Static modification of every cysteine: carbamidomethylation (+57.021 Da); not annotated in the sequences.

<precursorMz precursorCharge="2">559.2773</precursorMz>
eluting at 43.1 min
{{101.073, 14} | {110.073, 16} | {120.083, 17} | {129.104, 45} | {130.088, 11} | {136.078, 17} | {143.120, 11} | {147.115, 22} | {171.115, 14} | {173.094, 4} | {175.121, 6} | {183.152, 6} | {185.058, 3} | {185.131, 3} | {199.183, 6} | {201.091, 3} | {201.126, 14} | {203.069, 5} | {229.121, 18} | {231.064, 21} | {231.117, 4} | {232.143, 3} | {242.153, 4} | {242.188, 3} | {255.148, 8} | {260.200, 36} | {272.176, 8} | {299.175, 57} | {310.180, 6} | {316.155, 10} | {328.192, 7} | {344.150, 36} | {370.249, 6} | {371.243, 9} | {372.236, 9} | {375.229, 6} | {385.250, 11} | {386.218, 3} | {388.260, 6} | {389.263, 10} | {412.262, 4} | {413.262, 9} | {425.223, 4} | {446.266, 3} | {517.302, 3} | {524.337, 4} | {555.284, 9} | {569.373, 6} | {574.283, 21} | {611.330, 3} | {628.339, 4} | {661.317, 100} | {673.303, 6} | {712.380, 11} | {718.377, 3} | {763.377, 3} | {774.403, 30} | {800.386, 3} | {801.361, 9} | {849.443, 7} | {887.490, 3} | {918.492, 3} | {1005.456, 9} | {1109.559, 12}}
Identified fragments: 175.12 -> y1+, 203.07 -> a2+, 231.06 -> b2+, 255.15 -> y2-NH3+, 272.18 -> y2+, 316.16 -> a3+, 344.15 -> b3+, 386.22 -> y3+, 574.28 -> y5+, 661.32 -> y6+, 774.40 -> y7+, 887.49 -> y8+
Hits:
1) DDLISGMNPR | 99%
Mods: none
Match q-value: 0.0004
Organism: Carnobacterium maltaromaticum
Order not shown by the fragments: G6-M7
Probable co-eluting peptide: KVEVLPYHTMGLYK/3 at m/z 559.98, with 147.12 -> y1+, 310.18 -> y2+, 569.37 -> b5+, 611.33 -> y5+, 712.38 -> y6+, 849.44 -> y7+, 1109.56 -> y9+

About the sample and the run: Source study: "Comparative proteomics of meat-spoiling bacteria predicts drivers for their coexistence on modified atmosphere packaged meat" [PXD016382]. The sample: material: bacterial cells; medium: meat simulation medium; time: exponential growth phase. The proteins had been digested by trypsin. Spectra were acquired by HCD fragmentation; the instrument was Q Exactive HF-X.